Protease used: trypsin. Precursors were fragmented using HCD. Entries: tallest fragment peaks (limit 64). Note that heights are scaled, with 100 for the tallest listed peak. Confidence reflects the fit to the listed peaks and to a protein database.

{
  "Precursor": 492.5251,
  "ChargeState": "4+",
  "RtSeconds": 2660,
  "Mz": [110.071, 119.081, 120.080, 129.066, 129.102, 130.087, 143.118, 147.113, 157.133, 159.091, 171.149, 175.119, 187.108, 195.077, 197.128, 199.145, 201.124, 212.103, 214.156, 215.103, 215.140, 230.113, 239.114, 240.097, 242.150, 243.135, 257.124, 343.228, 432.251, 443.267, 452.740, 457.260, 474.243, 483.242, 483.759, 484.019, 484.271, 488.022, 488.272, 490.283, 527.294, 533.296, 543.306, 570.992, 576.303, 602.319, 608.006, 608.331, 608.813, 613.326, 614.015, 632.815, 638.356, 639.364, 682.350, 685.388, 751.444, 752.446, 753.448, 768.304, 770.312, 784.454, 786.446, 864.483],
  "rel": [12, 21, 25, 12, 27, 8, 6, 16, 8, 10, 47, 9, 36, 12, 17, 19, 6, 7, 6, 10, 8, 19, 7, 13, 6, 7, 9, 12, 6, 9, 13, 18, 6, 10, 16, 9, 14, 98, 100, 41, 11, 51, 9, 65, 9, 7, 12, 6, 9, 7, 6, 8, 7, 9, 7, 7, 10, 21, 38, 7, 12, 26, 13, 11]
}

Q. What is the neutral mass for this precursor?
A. Result 1966.071 Da; calc: (m/z − 1.00728) × 4.

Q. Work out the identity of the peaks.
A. 175.119: y1+ | 214.156: internal QL-CO | 215.140: internal LE-CO | 239.114: b2-H2O+ | 240.097: b2-NH3+ | 242.150: internal QL | 243.135: internal LE | 257.124: b2+ | 343.228: y5++ | 443.267: y7++ | 457.260: y11+++ | 488.022: precursor-H2O++++ | 488.272: precursor-NH3++++ | 490.283: y12+++ | 533.296: y13+++ | 543.306: y9++ | 570.992: y14+++ | 632.815: b11-H2O++ | 685.388: y11++

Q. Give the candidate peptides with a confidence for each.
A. QQLEVQRAEAELLRQR
Probability correct: 99%

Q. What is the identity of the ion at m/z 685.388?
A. m/z 685.388 is y11++: the last 11 residues (QRAEAELLRQR), charge 2+.